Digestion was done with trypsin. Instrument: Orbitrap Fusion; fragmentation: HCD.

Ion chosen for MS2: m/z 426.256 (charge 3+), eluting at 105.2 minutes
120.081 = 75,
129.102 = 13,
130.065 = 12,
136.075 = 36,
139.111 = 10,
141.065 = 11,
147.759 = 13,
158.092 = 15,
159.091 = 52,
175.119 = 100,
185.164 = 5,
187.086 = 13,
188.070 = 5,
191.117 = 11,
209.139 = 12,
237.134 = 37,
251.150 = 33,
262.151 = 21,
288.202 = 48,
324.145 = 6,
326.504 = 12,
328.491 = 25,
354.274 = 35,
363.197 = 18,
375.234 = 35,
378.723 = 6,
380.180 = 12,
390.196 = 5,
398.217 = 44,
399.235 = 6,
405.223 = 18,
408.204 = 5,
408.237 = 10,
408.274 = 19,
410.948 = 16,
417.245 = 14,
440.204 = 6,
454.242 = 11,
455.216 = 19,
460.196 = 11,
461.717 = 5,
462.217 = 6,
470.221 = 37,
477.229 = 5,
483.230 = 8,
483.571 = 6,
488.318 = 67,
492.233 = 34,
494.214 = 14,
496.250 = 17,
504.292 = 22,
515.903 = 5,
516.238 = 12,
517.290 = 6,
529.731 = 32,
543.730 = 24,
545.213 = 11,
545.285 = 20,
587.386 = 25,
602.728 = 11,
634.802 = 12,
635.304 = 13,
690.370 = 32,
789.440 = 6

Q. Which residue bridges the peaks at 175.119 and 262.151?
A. The gap is 87.032, which matches serine (S), residue mass 87.032.

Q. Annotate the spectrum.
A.
m/z 158.092: y1-NH3+
m/z 159.091: W immonium
m/z 175.119: y1+
m/z 209.139: a2+
m/z 237.134: b2+
m/z 262.151: y2+
m/z 375.234: y3+
m/z 378.723: y6-NH3++
m/z 399.235: internal WVL
m/z 405.223: b4+
m/z 454.242: internal PAVW
m/z 488.318: y4+
m/z 504.292: b5+
m/z 587.386: y5+
m/z 690.370: b6+
m/z 789.440: b7+

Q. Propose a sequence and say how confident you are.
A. HVPAVWVLLSR, high, 99%

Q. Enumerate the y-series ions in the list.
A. y1, y2, y3, y4 and y5.

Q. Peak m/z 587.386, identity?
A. m/z 587.386 is y5+: the last 5 residues (VLLSR), charge 1+.